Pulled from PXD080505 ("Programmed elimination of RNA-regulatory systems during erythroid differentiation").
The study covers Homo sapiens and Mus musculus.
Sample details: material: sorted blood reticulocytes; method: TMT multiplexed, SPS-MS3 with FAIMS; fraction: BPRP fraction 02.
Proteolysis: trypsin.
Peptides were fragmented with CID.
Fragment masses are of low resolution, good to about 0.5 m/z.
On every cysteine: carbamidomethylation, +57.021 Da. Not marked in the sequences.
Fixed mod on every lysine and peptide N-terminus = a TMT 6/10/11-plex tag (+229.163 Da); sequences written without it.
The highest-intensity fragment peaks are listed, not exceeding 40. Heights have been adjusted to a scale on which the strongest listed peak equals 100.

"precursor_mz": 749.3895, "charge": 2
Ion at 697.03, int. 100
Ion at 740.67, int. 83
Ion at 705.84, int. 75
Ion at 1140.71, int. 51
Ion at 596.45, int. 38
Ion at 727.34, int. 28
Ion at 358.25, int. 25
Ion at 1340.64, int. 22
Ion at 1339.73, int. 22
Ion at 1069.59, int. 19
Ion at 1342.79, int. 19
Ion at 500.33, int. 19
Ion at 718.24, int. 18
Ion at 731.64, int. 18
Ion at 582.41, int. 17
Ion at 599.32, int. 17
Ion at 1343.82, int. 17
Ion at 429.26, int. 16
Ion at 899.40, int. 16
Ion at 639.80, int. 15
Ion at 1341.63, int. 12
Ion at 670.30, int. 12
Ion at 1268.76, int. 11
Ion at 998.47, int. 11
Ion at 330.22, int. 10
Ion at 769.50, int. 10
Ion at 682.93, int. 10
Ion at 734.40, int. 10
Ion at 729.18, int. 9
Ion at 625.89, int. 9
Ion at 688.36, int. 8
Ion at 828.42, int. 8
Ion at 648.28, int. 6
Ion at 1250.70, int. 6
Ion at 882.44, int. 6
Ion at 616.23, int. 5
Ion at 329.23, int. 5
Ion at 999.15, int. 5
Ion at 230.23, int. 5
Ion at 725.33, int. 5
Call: QAAVAVLGTESNS + a sodium ion in place of a proton (+21.982 Da) (site open)
Probability correct: 0.90
Other contenders: nothing close
Neutral mass: 1496.764 Da
Annotation: precursor-H2O(2+) = 740.67, y(12) = 1140.71, b(1) = 358.25, y(11) = 1069.59, b(3) = 500.33, b(4)-NH3 = 582.41, b(4) = 599.32, b(2) = 429.26, y(9) = 899.40, b(5) = 670.30, y(10) = 998.47, a(1) = 330.22, b(6) = 769.50, y(7) = 729.18, y(8) = 828.42, a(11) = 1250.70, y(6) = 616.23